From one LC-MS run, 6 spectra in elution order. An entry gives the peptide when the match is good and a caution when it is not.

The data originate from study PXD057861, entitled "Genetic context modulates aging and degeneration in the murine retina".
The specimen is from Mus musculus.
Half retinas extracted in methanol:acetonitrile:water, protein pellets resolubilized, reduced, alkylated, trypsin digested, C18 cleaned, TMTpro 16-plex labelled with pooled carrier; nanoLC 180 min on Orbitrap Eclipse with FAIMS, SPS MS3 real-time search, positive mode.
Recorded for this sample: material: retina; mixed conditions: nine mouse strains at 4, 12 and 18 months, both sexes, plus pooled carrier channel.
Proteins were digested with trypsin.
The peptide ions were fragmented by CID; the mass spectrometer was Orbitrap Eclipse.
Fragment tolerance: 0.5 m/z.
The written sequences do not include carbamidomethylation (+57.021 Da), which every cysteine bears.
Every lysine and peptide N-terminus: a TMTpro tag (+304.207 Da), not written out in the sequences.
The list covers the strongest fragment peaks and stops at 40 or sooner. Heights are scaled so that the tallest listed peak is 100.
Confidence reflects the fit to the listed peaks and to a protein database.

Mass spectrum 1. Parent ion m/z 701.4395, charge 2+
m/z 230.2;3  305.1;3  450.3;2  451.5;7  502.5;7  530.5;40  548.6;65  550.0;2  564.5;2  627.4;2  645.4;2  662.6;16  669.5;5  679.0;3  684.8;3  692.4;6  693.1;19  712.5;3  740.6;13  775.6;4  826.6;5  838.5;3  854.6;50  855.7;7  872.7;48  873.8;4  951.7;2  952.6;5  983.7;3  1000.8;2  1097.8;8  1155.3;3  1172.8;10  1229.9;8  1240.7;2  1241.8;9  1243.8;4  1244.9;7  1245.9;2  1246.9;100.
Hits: {"PQPLNPK": 0.99}
Calculated monoisotopic mass: 1400.8637 Da
From protein: Beta-crystallin B2 (Crybb2, P62696)
Location: 12-18
Peaks accounted for: {"548.6": "y2", "854.6": "b5", "872.7": "y5", "530.5": "b2", "662.6": "y3", "740.6": "b4", "451.5": "y1", "502.5": "a2", "826.6": "a5", "775.6": "y4", "873.8": "y5 isotope", "983.7": "y6-NH3", "712.5": "a4", "1000.8": "y6", "627.4": "b3", "951.7": "b6"}

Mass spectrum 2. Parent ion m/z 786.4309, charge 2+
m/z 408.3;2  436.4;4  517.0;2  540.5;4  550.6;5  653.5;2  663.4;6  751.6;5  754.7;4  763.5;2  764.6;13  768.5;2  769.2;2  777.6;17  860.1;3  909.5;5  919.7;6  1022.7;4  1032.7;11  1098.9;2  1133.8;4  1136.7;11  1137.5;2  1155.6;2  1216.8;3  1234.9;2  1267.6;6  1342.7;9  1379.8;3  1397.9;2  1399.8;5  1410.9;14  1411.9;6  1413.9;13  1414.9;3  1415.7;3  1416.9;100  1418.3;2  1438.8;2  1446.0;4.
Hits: {"MNIQQLTTYR": 0.99}
Calculated monoisotopic mass: 1570.8462 Da
From protein: Calretinin (Calb2, Q08331)
Location: 235-244
Peptide ends: one end was not made by the enzyme
Peaks accounted for: {"777.6": "prec-H2O++", "764.6": "y6-NH3", "1032.7": "b6", "1136.7": "y9", "919.7": "b5", "663.4": "b3", "550.6": "b2", "909.5": "y7", "436.4": "b1", "1133.8": "b7", "1022.7": "y8", "540.5": "y4", "1216.8": "b8-H2O", "1379.8": "b9-H2O", "408.3": "a1", "1234.9": "b8", "1137.5": "y9 isotope", "1397.9": "b9", "653.5": "y5"}

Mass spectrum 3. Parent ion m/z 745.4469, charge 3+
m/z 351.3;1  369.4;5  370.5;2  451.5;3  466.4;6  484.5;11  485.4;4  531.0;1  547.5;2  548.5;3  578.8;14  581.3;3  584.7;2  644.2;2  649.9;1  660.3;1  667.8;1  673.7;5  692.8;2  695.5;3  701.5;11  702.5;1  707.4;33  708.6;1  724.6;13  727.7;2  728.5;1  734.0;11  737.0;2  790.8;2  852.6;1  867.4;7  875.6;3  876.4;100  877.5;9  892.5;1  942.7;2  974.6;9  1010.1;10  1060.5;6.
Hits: none found

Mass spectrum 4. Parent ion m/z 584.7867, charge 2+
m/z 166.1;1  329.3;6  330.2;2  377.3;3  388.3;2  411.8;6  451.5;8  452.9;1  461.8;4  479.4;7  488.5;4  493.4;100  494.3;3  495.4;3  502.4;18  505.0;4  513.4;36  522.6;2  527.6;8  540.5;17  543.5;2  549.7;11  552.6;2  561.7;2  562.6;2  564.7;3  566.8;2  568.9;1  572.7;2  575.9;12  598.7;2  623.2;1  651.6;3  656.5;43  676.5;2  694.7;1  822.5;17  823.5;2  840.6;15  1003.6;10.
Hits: {"GMYPSYF": 0.95}
Calculated monoisotopic mass: 1167.5595 Da
From protein: Tubby-related protein 1 (Tulp1, Q9Z273)
Location: 320-326
Peptide ends: one end was not made by the enzyme
Peaks accounted for: {"493.4": "b2", "656.5": "b3", "513.4": "y4", "822.5": "b5-H2O", "840.6": "b5", "575.9": "prec-H2O++", "1003.6": "b6", "329.3": "y2", "494.3": "b2 isotope", "823.5": "b5-H2O isotope"}

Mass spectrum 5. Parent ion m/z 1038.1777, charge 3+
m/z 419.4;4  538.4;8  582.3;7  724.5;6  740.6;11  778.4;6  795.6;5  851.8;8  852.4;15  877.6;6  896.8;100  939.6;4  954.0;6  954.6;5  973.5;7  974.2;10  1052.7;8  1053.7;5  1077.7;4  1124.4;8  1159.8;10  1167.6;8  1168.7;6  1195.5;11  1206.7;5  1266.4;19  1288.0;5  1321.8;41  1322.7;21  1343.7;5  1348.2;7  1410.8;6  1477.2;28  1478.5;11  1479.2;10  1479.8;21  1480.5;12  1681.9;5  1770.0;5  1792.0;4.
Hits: {"NYPVVSIEDPFDQDDWAAWSK + a sodium ion in place of a proton (+21.982 Da) (site open)": 0.90}
From protein: Gamma-enolase (Eno2, P17183)
Location: 286-306
Peaks accounted for: {"896.8": "y12++", "1321.8": "b9", "1322.7": "b9 isotope", "1266.4": "y19++", "1195.5": "b18++", "1159.8": "b17++", "1124.4": "b16++", "1052.7": "y6", "538.4": "y2", "582.3": "b2", "877.6": "b5", "724.5": "y3", "1288.0": "b19++", "1053.7": "y6 isotope", "1206.7": "b8", "795.6": "y4", "1077.7": "b7", "1792.0": "y12", "419.4": "b1"}

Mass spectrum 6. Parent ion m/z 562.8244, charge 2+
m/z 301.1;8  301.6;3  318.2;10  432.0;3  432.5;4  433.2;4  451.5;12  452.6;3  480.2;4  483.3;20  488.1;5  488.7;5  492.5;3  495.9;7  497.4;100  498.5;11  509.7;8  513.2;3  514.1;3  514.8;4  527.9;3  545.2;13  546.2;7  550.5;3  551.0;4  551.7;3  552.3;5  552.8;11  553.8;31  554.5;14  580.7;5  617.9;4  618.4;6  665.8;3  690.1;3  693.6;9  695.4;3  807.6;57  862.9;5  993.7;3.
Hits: {"AGFLNWL": 0.98}
Calculated monoisotopic mass: 1123.6351 Da
From protein: DnaJ homolog subfamily C member 28 (Dnajc28, Q8VCE1)
Location: 371-377
Peptide ends: one end was not made by the enzyme
Peaks accounted for: {"807.6": "b5", "553.8": "prec-H2O++", "545.2": "y4", "318.2": "y2", "693.6": "b4", "432.5": "y3", "433.2": "b2", "993.7": "b6"}